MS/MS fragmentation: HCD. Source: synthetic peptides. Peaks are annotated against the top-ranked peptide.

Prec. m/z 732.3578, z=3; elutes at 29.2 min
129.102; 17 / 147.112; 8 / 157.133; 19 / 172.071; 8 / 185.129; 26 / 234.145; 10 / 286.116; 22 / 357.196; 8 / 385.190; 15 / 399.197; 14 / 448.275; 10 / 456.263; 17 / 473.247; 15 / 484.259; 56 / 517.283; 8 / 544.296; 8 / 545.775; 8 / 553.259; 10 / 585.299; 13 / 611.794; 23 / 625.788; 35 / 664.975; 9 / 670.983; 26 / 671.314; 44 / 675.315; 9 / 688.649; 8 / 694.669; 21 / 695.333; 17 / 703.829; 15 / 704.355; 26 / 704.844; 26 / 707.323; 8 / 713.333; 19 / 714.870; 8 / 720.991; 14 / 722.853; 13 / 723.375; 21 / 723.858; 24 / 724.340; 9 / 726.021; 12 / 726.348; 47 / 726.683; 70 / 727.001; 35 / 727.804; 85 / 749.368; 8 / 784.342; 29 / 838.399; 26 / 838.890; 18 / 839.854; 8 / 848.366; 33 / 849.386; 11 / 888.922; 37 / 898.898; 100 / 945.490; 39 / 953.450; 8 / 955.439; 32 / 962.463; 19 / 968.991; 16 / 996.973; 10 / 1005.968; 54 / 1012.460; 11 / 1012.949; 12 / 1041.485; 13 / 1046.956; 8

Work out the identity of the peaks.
[(147.11, "y1 +K"), (234.15, "y2 +S"), (448.28, "y4 +TL"), (749.37, "y7 +GED"), (945.49, "y9 +PV"), (473.25, "y9 2+"), (553.26, "y10 2+ +C(cam)"), (838.40, "y15 2+"), (888.92, "y16 2+ +T"), (962.46, "y17 2+ +F"), (1005.97, "y18 2+ +S"), (670.98, "y18 3+"), (1041.49, "y19 2+ +A"), (185.13, "b2 +LA"), (545.78, "b10 2+"), (625.79, "b11 2+ +C(cam)"), (723.86, "b13 2+ +PV"), (129.10, "y1-H2O"), (675.32, "y6-NH3"), (953.45, "y17-H2O 2+"), (996.97, "y18-H2O 2+"), (157.13, "a2"), (726.35, "p-H2O 3+"), (726.68, "p-NH3 3+"), (671.31, "y18 3+ isotope")]

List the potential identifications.
LASFTGGRYHC(cam)PVGEDTLSK
Reliability: confident, 99%